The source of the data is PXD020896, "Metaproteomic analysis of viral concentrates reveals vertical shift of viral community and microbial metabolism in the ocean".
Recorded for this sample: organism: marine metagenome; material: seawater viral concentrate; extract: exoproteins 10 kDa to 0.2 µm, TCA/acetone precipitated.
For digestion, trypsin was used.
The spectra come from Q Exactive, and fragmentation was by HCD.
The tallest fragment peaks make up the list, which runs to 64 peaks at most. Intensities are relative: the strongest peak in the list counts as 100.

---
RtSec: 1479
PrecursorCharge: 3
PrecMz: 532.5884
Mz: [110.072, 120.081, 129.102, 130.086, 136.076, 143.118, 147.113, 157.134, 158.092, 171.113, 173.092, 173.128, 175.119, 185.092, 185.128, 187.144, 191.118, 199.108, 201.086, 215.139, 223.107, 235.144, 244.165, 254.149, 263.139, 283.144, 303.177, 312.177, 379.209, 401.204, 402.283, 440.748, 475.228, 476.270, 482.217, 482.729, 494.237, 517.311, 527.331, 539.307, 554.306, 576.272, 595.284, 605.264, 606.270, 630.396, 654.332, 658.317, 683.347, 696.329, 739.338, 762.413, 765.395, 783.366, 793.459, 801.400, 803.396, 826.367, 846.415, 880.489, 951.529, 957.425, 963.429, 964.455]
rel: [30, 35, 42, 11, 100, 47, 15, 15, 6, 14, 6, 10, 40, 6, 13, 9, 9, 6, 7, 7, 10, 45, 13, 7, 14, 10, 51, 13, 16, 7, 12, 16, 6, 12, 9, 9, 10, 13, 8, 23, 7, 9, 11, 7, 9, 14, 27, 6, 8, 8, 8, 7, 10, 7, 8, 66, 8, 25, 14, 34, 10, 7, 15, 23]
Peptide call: GLM(ox)TTIHSYTGDQR [99%]
Modified residues: oxidation on M3 | Chemical formula: C66H106N20O24S | Precursor mass error: +1.5 ppm | Bond coverage: 8 of 13 | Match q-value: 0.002 | Measured neutral mass: 1594.743 Da | Residues the ladder does not order: G1-L2, M3-I6, G11-D12
Ion assignments:
Imm-H	110.072
Imm-Y	136.076
a2	143.118
y1-17	158.092
b2	171.113
y1	175.119
b3-64	254.149
y2	303.177
y4	475.228
y8^2+	482.217
y5	576.272
y6	739.338
y7	826.367
y8	963.429